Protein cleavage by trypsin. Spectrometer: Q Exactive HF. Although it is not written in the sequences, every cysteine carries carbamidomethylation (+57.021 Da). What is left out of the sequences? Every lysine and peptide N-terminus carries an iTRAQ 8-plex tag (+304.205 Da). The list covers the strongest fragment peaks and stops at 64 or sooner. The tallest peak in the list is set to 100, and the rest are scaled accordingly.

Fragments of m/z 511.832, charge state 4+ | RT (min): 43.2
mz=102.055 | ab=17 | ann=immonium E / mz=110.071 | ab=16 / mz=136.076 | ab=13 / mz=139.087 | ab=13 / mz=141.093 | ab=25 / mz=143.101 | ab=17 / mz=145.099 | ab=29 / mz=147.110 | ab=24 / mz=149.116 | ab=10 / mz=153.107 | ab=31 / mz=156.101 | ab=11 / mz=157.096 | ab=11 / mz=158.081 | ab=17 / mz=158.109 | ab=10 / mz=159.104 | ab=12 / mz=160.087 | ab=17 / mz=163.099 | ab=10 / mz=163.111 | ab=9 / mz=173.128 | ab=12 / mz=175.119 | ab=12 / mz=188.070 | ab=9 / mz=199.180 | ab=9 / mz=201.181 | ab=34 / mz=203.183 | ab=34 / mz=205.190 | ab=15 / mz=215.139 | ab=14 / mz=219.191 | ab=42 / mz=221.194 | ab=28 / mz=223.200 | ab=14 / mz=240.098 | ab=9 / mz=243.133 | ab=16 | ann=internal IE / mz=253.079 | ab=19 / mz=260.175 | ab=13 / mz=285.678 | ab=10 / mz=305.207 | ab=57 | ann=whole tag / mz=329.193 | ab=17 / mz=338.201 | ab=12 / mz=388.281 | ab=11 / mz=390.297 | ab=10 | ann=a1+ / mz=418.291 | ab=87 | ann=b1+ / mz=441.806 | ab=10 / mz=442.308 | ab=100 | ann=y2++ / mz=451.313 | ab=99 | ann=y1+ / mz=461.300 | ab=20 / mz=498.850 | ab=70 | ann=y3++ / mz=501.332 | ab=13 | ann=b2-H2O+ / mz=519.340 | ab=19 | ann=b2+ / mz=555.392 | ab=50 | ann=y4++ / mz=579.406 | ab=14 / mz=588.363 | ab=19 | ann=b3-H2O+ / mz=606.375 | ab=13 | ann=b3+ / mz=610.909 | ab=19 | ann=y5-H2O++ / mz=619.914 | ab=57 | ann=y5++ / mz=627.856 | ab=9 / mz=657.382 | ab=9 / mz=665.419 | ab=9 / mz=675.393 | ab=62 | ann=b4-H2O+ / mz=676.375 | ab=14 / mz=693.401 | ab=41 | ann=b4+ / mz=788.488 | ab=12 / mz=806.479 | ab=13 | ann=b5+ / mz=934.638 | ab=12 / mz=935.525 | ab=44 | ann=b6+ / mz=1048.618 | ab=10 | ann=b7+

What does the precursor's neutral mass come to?
Applying (m/z − 1.00728) × 4 yields 2043.299 Da.

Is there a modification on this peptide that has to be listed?
No modification to report.

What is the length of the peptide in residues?
It has 10 residues.

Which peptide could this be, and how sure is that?
ITSSIELLKK (prob. 0.99)

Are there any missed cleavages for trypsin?
1, after K9.

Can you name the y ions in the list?
y1, y2, y3, y4 and y5.